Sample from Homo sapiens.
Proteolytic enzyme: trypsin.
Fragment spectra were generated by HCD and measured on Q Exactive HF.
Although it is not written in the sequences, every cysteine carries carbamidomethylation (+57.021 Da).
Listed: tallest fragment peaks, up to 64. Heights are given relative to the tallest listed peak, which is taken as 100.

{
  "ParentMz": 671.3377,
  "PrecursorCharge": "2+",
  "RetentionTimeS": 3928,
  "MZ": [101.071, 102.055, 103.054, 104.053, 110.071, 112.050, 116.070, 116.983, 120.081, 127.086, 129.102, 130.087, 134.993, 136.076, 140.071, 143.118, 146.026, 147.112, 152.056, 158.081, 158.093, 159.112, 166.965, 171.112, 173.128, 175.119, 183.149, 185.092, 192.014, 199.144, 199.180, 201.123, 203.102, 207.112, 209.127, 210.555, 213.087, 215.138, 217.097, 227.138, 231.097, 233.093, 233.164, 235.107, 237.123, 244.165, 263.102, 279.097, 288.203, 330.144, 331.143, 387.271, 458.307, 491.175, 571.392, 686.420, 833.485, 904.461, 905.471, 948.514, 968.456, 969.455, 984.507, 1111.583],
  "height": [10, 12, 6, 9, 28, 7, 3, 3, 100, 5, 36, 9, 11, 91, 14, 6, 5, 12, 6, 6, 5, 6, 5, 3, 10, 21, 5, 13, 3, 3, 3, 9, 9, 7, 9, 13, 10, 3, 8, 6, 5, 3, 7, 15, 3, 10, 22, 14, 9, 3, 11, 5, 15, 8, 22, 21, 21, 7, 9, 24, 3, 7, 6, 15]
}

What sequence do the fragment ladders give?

For the precursor at m/z 671.3377 in charge state 2+, the neutral mass is 1340.661 Da.

Reading the y ions from the C-terminus, with water plus a proton (19.018) as the start:
y1 175.119: +156.101 = R
y2 288.203: +113.084 = L/I
y3 387.271: +99.068 = V
y4 458.307: +71.036 = A
y5 571.392: +113.085 = L/I
y6 686.420: +115.028 = D
y7 833.485: +147.065 = F
y8 948.514: +115.029 = D
y9 1111.583: +163.069 = Y
Intact peptide (MH+) less the final y ion: 230.09 = a gap that fits E + T (order open)

These steps get as far as [gap 230.09]YDFDLAVLR, leaving the gaps open. L is written for L/I.

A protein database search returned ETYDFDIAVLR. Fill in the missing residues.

230.09 Da is ET, whose residues add up to 230.090.
Its calculated mass is 1340.661 Da, and the precursor gives 1340.661.

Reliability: 0.99
Peak labels: a1 (102.055), imm. F (120.081), imm. Y (136.076), int AV-28 (143.118), y1-17 (158.093), int AV (171.112), y1 (175.119), a2 (203.102), b2-18 (213.087), b2 (231.097), int DF-28 (235.107), int DF (263.102), int YD (279.097), y2 (288.203), y3 (387.271), y4 (458.307), b4-18 (491.175), y5 (571.392), y6 (686.420), y7 (833.485), y8 (948.514), y9 (1111.583)